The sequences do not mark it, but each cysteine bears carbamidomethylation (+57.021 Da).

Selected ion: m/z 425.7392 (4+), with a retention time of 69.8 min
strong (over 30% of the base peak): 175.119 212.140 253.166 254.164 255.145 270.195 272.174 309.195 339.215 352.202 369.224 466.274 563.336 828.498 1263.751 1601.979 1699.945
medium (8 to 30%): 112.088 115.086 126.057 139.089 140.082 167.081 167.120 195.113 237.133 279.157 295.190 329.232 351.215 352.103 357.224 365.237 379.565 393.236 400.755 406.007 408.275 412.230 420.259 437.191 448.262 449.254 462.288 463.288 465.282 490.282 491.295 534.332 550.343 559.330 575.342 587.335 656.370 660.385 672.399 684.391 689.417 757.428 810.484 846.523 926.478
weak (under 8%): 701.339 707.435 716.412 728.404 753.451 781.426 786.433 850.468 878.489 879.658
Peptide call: LRS(ph)PPRRPPPPPPR
Conf.: confident, 99%
Molecular formula: C73H123N26O19P | Precursor error: +4.8 ppm | Intensity explained: 56% | Cleavages seen: 10 of 13 | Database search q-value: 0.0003 | Order not fixed by the main ion series: L1-R2
Peaks accounted for: {"y4": 466.274, "y3": 369.224, "b2": 270.195, "prec": 1699.945, "y11": 1263.751, "b2-NH3": 253.166, "y1": 175.119, "y2-NH3": 255.145, "y5": 563.336, "b3-H3PO4": 339.215, "y2": 272.174, "y3-NH3": 352.202, "y2-H2O": 254.164, "imm R-NH3": 112.088, "y3-H2O": 351.215, "b7-NH3": 926.478, "internal PP": 195.113, "y4-NH3": 449.254, "internal PP-CO": 167.120, "b3": 437.191, "y7": 757.428, "y6": 660.385, "b10(3+)": 412.230, "y9(3+)": 357.224, "b6-H3PO4": 689.417, "y10-NH3(2+)": 575.342, "prec(2+)": 850.468}

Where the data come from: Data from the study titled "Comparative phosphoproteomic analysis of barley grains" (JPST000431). The sample: organism: Hordeum vulgare; material: seed embryo; extract: phosphopeptide enrichment (HAMMOC). The protease here was trypsin. Data acquired on TripleTOF 5600.